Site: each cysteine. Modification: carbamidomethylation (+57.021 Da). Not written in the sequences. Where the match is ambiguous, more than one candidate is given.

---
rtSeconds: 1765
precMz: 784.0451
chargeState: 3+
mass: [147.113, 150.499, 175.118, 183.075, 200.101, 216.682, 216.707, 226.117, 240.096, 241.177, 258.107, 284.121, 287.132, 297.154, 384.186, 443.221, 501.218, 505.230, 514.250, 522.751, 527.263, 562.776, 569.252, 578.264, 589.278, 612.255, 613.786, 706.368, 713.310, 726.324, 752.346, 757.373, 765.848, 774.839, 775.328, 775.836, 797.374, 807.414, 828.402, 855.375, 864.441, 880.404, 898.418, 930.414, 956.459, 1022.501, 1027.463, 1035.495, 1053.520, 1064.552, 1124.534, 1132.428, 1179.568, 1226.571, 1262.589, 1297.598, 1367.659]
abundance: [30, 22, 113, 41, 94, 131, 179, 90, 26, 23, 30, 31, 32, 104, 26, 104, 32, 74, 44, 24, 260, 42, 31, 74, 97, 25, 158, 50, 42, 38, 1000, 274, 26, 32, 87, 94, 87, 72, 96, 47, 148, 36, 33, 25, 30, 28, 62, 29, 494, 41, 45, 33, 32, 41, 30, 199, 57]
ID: KGEGAPDAATEQAAPQAPAPSEEK [near certain, 99%]
Modified residues: none
Chemical formula: C98H156N28O39
Calculated monoisotopic mass: 2349.1084 Da
Precursor neutral mass: 2349.113 Da
Order not shown by the fragments: K1-A5, P6-A8, P18-A19, P20-E23
Peak assignments: 1053.52 [y10+], 757.37 [y7+], 527.26 [y10++], 1297.60 [b14+], 613.79 [b13++], 297.15 [b3-H2O+], 443.22 [b5+], 589.28 [y5+], 828.40 [y8+], 200.10 [internal QA], 226.12 [internal PQ], 797.37 [b9+], 578.26 [b12++], 505.23 [b11-H2O++], 1027.46 [b11+], 1124.53 [y11+], 562.78 [y11++], 1226.57 [b13+], 726.32 [b8+], 880.40 [b10-H2O+], 898.42 [b10+], 284.12 [internal APD], 569.25 [b12-H2O++], 147.11 [y1+], 258.11 [internal EQ], 956.46 [y9+], 1035.50 [y10-H2O+], 240.10 [internal EQ-H2O]

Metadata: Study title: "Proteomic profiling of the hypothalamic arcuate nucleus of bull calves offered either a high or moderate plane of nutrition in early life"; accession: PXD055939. The biological material was derived from Bos taurus. Recorded for this sample: material: hypothalamic arcuate nucleus. Digested with trypsin. Recorded with HCD fragmentation (instrument: Q Exactive HF).